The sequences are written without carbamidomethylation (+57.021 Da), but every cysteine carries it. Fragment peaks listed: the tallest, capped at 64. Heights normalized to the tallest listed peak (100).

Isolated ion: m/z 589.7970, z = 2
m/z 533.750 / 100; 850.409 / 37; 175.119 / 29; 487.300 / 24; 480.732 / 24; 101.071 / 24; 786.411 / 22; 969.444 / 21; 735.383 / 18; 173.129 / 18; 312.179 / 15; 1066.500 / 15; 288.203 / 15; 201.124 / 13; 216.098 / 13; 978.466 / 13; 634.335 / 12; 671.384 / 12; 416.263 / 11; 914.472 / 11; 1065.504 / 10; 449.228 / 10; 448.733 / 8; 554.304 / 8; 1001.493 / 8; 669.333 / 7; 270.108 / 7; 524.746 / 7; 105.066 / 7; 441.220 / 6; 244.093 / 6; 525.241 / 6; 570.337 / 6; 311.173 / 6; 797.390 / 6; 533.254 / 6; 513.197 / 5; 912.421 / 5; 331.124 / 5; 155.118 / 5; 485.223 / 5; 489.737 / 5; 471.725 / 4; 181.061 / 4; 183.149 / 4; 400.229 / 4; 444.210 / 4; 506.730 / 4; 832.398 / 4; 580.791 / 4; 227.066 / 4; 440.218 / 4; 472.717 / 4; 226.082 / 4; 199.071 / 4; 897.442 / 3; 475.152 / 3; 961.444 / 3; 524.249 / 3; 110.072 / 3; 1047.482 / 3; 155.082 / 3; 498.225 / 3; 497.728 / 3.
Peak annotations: 101.071: Imm-Q; 173.129: a2; 175.119: y1; 201.124: b2; 216.098: internal SQ; 244.093: internal QD; 288.203: y2; 311.173: b3-H2O; 331.124: internal SQD; 416.263: y3; 444.210: b4; 480.732: y8-H2O^2; 487.300: y4; 489.737: y8^2; 524.249: y9-H2O^2; 524.746: y9-NH3^2; 533.254: y9^2; 570.337: y5-CH4SO; 580.791: p-H2O^2; 634.335: y5; 671.384: y6-CH4SO; 735.383: y6; 786.411: y7-CH4SO; 832.398: y7-H2O; 850.409: y7; 914.472: y8-CH4SO; 961.444: y8-NH3; 978.466: y8; 1047.482: y9-H2O; 1065.504: y9
Rank 1: LSQDTM[+15.9949]AQLR - very strong, 99%
Mods: oxidation on M6
Elemental formula: C47H83N15O18S
Share of listed intensity explained: 55%
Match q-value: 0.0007
Protein match: Cyclic peptide transporter family protein (C7S16_0594, A0AAW9D1G2)
Species: Burkholderia thailandensis
Neutral mass: 1177.579 Da

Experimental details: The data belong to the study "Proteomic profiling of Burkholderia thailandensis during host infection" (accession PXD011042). The study's record names Homo sapiens and Burkholderia thailandensis. The sample: extract: total lysate (input); fraction: gel band 9. Proteins were digested with trypsin. Mass spectrometer: Q Exactive.